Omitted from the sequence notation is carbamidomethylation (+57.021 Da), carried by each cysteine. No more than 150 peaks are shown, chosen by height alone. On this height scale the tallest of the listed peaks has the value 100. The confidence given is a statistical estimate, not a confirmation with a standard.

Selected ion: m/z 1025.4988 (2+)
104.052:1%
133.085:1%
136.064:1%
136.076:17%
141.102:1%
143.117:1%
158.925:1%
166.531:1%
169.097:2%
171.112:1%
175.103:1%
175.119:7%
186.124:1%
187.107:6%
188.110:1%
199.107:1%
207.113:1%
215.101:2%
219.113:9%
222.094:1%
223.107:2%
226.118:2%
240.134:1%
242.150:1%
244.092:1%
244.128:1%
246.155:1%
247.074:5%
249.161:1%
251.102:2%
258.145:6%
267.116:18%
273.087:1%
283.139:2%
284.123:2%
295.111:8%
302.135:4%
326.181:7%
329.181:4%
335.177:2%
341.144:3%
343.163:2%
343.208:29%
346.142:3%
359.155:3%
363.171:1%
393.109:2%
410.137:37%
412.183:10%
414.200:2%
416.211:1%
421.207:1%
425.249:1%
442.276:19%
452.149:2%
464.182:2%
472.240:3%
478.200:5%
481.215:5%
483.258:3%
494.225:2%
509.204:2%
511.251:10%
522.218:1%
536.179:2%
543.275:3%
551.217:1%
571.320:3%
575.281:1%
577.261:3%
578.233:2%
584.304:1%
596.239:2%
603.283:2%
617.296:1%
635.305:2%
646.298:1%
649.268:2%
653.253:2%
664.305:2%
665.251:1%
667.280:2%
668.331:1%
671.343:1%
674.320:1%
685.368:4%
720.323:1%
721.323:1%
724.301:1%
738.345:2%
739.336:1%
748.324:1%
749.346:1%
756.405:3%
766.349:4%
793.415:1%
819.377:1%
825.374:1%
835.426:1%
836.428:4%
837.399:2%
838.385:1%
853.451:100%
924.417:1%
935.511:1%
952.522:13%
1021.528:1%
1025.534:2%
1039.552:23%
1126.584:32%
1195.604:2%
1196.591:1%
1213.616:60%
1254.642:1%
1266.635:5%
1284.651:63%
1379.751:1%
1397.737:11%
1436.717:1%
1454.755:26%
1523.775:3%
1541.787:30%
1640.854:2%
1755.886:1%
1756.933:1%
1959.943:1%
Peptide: YMDVSGLASSSVPANEVPAR
Posterior probability: 0.99
Modified residues: none
Formula: C87H140N24O31S
Precursor mass error: -0.3 ppm
Cleavages seen: 18 of 19
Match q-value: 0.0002
Neutral mass: 2048.983 Da
Peak assignments:
- 104.05: imm. M
- 136.08: imm. Y
- 141.10: internal PA-CO
- 143.12: internal GL-CO
- 169.10: internal PA
- 171.11: internal GL
- 175.12: y1
- 187.11: internal VS
- 188.11: internal VS isotope
- 215.10: internal DV
- 226.12: internal VSG-H2O
- 240.13: internal SGL-H2O
- 242.15: internal GLA
- 244.09: internal NE
- 244.13: internal VSG
- 246.16: y2
- 247.07: internal MD
- 258.15: internal SGL
- 267.12: a2
- 283.14: internal PAN
- 284.12: internal DVS-H2O
- 295.11: b2
- 302.14: internal DVS
- 326.18: y3-NH3
- 329.18: internal SGLA
- 343.16: internal NEV
- 343.21: y3
- 346.14: internal MDV
- 359.16: internal DVSG
- 410.14: b3
- 412.18: internal PANE
- 414.20: internal ANEV
- 425.25: y4-NH3
- 442.28: y4
- 509.20: b4
- 511.25: internal PANEV
- 571.32: y5
- 578.23: b5-H2O
- 596.24: b5
- 653.25: b6
- 668.33: y6-NH3
- 685.37: y6
- 738.35: a7
- 756.41: y7
- 766.35: b7
- 819.38: b8-H2O
- 836.43: y8-NH3
- 853.45: y8
- 924.42: b9
- 952.52: y9
- 1039.55: y10
- 1126.58: y11
- 1195.60: y12-H2O
- 1196.59: y12-NH3
- 1213.62: y12
- 1266.64: y13-H2O
- 1284.65: y13
- 1397.74: y14
- 1454.76: y15
- 1523.78: y16-H2O
- 1541.79: y16
- 1640.85: y17
- 1755.89: y18

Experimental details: Digestion was done with trypsin. MS/MS acquired on Orbitrap Fusion Lumos.